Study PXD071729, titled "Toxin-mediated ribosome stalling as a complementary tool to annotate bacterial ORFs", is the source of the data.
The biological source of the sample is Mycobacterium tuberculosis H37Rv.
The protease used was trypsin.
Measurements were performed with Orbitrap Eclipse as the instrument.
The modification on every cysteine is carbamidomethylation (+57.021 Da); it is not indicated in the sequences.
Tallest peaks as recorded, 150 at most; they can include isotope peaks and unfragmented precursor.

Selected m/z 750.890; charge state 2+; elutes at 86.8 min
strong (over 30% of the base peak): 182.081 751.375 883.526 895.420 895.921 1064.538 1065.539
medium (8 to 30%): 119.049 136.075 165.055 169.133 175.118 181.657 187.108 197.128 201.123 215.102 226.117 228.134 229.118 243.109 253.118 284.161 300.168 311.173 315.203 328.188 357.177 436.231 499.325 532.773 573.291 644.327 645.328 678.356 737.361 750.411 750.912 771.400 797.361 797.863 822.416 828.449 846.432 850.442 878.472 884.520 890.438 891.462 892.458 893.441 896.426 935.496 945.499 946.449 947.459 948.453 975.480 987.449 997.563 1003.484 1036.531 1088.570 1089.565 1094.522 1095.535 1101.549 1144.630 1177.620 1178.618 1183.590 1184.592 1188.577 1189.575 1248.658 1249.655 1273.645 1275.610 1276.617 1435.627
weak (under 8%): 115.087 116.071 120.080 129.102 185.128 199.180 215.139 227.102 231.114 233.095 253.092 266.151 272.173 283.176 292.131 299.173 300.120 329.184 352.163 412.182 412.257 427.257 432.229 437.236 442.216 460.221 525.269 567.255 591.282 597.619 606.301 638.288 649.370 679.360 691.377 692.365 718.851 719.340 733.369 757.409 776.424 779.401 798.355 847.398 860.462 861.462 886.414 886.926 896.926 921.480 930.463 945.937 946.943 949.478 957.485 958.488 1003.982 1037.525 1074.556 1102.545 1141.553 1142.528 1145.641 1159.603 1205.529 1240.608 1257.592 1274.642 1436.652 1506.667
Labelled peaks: 182.08 y1 +Y; 253.12 y2 +A; 1003.48 y10; 215.10 b2 +DV; 328.19 b3 +I; 427.26 b4 +V; 692.37 b7 +AGH; 779.40 b8 +S; 878.47 b9 +V; 935.50 b10 +G; 1064.54 b11 +E; 532.77 b11^2; 1177.62 b12 +I; 1248.66 b13 +A; 860.46 b9-H2O; 1159.60 b12-H2O; 187.11 a2; 228.13 VAG internal; 136.08 immonium Y; 861.46 b9-H2O M+1; 1065.54 b11 M+1; 1178.62 b12 M+1; 1249.66 b13 M+1
Proposed sequence: DVIVAGHSVGEIAAY (prob. 99%)
Mods: none | Theoretical neutral mass: 1499.7620 Da | Matched intensity: 25% | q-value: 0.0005 | Protein: Malonyl CoA-acyl carrier protein transacylase (fabD, P9WNG5) | Location: 84-98 | Taxon: Mycobacterium tuberculosis | Measured neutral mass: 1499.765 Da | Peptide ends: one end was not made by the enzyme